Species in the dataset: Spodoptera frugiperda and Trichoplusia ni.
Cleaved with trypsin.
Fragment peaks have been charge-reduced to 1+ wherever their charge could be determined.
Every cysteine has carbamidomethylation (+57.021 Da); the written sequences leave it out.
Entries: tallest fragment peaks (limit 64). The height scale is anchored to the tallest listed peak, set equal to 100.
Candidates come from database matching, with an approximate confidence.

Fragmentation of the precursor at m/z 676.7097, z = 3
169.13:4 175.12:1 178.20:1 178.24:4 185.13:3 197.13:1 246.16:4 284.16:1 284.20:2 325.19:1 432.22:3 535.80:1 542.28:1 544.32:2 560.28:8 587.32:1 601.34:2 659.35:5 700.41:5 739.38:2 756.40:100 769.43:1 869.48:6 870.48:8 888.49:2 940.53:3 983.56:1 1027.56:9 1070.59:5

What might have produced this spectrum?
IAVLM[Oxidation]GVSTLSALPVQGEAR
Confidence: firm, 99%

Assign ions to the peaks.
[(175.12, "y(1)"), (246.16, "y(2)"), (432.22, "y(4)"), (560.28, "y(5)"), (659.35, "y(6)"), (756.40, "y(7)"), (869.48, "y(8)"), (940.53, "y(9)"), (1027.56, "y(10)"), (185.13, "b(2)"), (284.20, "b(3)"), (544.32, "b(5)"), (601.34, "b(6)"), (700.41, "b(7)"), (888.49, "b(9)"), (542.28, "y(5)-H2O"), (739.38, "y(7)-NH3"), (769.43, "b(8)-H2O"), (870.48, "b(9)-H2O"), (983.56, "b(10)-H2O"), (1070.59, "b(11)-H2O"), (169.13, "internal-PV-CO"), (197.13, "internal-PV"), (325.19, "internal-PVQ")]

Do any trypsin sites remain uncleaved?
No site was missed.